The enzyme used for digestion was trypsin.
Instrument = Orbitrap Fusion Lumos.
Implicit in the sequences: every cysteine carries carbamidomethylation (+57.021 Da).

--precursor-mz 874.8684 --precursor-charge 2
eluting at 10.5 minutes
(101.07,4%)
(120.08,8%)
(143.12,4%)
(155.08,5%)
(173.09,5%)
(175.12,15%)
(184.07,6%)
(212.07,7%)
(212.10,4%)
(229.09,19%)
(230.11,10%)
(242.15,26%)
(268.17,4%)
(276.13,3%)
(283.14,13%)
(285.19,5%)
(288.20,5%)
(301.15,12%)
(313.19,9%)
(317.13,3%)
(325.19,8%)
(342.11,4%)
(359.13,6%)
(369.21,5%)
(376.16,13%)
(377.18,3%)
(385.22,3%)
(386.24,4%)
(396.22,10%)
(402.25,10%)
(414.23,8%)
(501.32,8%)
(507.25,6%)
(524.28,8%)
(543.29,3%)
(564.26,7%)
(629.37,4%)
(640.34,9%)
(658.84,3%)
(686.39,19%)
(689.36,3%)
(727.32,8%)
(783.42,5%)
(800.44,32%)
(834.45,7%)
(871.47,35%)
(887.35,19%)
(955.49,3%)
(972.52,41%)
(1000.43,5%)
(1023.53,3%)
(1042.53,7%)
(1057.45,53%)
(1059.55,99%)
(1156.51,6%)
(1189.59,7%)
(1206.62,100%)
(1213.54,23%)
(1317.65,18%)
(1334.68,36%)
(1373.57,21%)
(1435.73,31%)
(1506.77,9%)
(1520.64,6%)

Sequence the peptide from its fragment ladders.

The 2+ precursor at m/z 874.8684 corresponds to a neutral mass of 1747.722 Da.

y ladder (C-terminus first), start = water + proton (19.018):
y1 175.12: +156.10 = R
y? 564.26: +389.14 = a gap that this step does not resolve
y? 727.32: +163.06 = Y
y? 887.35: +160.03 = C(+57.02)
y? 1000.43: +113.08 = L/I
y? 1057.45: +57.02 = G
y? 1213.54: +156.09 = a gap consistent with R, or G + V
y? 1373.57: +160.03 = C(+57.02)
y? 1520.64: +147.07 = F
Subtracting the last y ion from MH+: 228.09 = a gap consistent with M + P, or N + N

In the b series, reading runs from the N-terminus and begins at a proton (1.007):
b2 229.09: +228.08 = a gap consistent with M + P, or N + N
b3 376.16: +147.07 = F

These steps get as far as (228.08 Da)FC(156.09 Da)GLCY(389.14 Da)R, leaving the gaps open. Mass does not tell L from I, so L stands for either.

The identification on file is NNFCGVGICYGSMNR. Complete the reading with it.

228.08 Da is NN, whose residues add up to 228.086.
156.09 Da is GV, whose residues add up to 156.090.
389.14 Da is GSMN, whose residues add up to 389.137.
The whole peptide comes to 1747.723 Da, against 1747.722 measured.

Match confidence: secure, 99%
Ion assignments: [(175.12, "y1 +R"), (564.26, "y5"), (727.32, "y6 +Y"), (887.35, "y7 +C"), (1000.43, "y8 +I"), (1057.45, "y9 +G"), (1213.54, "y11 +GV"), (1373.57, "y12 +C"), (1520.64, "y13 +F"), (229.09, "b2 +NN"), (376.16, "b3 +F"), (212.07, "b2-NH3"), (359.13, "b3-NH3"), (317.13, "int CGV"), (120.08, "immonium F")]